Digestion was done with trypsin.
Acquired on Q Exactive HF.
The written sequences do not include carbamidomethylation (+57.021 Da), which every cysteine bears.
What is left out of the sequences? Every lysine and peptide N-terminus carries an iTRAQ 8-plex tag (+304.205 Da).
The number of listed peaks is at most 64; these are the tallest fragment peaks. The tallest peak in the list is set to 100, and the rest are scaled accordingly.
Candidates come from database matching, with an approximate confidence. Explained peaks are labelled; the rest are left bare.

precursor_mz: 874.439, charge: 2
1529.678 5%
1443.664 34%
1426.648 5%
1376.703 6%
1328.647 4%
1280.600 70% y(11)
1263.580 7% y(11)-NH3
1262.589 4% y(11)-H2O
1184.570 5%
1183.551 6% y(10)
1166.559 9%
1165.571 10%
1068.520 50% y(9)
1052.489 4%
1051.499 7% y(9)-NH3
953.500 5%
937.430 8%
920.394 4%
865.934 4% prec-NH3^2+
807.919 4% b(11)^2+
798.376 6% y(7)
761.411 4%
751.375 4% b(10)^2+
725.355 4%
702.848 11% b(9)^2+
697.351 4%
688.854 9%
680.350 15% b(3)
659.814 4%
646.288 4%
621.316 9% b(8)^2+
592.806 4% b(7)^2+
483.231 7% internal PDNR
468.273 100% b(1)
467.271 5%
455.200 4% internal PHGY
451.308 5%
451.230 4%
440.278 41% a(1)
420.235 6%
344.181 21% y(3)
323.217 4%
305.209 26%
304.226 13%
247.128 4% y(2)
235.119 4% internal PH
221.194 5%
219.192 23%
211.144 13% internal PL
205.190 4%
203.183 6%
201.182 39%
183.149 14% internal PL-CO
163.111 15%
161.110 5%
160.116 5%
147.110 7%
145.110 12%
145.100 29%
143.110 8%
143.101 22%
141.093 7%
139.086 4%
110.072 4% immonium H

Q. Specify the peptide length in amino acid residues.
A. 12 residues in total.

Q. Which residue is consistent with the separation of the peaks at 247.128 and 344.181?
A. The residue matching the gap of 97.053 is proline (P), residue mass 97.053.

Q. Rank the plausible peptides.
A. YPDNRPHGYPLD
Est. probability: 99%
Could also be: n/a

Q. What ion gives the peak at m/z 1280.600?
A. m/z 1280.600, ion y(11), the last 11 residues (PDNRPHGYPLD), charge 1+.

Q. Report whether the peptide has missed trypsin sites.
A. Zero missed sites.

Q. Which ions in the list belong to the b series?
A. b1, b3, b7, b8, b9, b10 and b11.